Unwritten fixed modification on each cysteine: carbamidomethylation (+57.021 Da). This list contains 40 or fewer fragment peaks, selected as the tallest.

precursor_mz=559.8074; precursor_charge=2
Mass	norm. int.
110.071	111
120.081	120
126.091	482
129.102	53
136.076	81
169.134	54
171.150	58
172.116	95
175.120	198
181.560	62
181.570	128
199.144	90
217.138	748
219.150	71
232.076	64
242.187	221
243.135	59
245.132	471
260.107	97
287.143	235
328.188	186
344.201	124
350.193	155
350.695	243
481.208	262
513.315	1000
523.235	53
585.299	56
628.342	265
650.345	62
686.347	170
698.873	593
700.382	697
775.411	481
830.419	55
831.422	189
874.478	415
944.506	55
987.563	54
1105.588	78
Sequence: MLVFDPAK[+42.0106]R
Estimated confidence: high, 99%
PTMs: acetylation on K8
Molecular formula: C51H83N13O13S
Monoisotopic mass: 1117.5954 Da
Precursor mass error: +4.3 ppm
Share of listed intensity explained: 50%
Cleavages seen: 6 of 8
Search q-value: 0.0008
Taxon: Saccharomyces cerevisiae
Residues whose order the peaks leave open: P6-K8
Peak annotations: y1 at 175.120, y4 at 513.315, y5 at 628.342, y6 at 775.411, y7 at 874.478, y8 at 987.563, b2 at 245.132, b3 at 344.201, a2 at 217.138, imm F at 120.081, imm K(ac)-NH3 at 126.091

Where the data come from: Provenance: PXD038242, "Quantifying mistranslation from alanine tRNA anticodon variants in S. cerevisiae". Source organism: Saccharomyces cerevisiae. Recorded for this sample: material: cells; medium: medium lacking leucine and uracil. The digest was prepared with trypsin. Fragmentation: HCD; instrument: Orbitrap Eclipse.